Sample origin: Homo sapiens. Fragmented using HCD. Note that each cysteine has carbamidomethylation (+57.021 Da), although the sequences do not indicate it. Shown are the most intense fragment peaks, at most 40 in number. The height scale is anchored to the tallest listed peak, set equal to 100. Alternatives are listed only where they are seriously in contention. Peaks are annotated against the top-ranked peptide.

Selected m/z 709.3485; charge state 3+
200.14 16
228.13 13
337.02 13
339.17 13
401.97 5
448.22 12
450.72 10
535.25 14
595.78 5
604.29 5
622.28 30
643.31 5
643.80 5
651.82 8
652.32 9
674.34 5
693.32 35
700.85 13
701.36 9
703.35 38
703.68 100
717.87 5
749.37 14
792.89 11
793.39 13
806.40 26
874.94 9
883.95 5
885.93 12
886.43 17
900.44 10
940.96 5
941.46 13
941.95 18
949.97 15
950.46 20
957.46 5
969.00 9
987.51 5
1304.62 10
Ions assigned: 448.22 = y4, 535.25 = y5, 622.28 = y6, 693.32 = y7, 806.40 = y8, 700.85 = y13(2+), 749.37 = y14(2+), 792.89 = y15(2+), 885.93 = y16(2+), 228.13 = b2, 339.17 = b3-NH3, 651.82 = b11-H2O(2+), 200.14 = a2, 703.35 = precursor-H2O(3+), 703.68 = precursor-NH3(3+), 652.32 = b11-H2O(2+) isotope, 793.39 = y15(2+) isotope, 886.43 = y16(2+) isotope
ID: QVQWSPHNETILASSGTDR
Estimated confidence: secure, 99%
Calculated mass: 2125.0188 Da
Error: +2.3 ppm
Bond coverage: 10 of 18
Organism: Homo sapiens
Order not shown by the fragments: Q1-V2, H7-I11, G16-R19